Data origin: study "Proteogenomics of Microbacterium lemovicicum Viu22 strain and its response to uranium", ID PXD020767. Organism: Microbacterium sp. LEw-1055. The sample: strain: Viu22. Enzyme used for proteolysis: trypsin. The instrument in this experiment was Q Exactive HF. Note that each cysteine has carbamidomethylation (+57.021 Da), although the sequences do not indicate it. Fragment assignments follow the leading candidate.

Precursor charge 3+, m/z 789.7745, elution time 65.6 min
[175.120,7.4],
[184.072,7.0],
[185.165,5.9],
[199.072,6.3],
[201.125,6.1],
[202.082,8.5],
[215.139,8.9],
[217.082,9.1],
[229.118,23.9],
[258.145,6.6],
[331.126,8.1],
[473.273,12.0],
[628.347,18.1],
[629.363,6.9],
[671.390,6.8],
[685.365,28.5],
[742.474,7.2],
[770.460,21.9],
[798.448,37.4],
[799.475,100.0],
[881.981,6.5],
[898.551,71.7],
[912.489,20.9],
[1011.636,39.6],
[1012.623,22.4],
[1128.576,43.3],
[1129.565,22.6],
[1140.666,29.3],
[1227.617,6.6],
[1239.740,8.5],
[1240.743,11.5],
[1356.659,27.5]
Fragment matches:
473.273	y4
629.363	y5 +R
799.475	y7 +GL
898.551	y8 +V
1011.636	y9 +I
1140.666	y10 +E
1239.740	y11 +V
628.347	b6
685.365	b7 +G
798.448	b8 +I
912.489	b9 +N
1128.576	b11 +SE
1227.617	b12 +V
1356.659	b13 +E
258.145	y2-NH3
184.072	internal NS-H2O
199.072	internal SE-H2O
201.125	internal EV-CO
202.082	internal NS
215.139	internal TL
217.082	internal SE
229.118	internal EV
331.126	internal NSE
1240.743	y11 13C
Top hit: AERGTLGINSEVEIVGLRPTQK 0.99
Modifications: none
Elemental formula: C101H175N31O34
Intensity explained: 84%
Precursor neutral mass: 2366.302 Da
Order taken from the database: A1-L6, S10-E11, G16-L17, P19-K22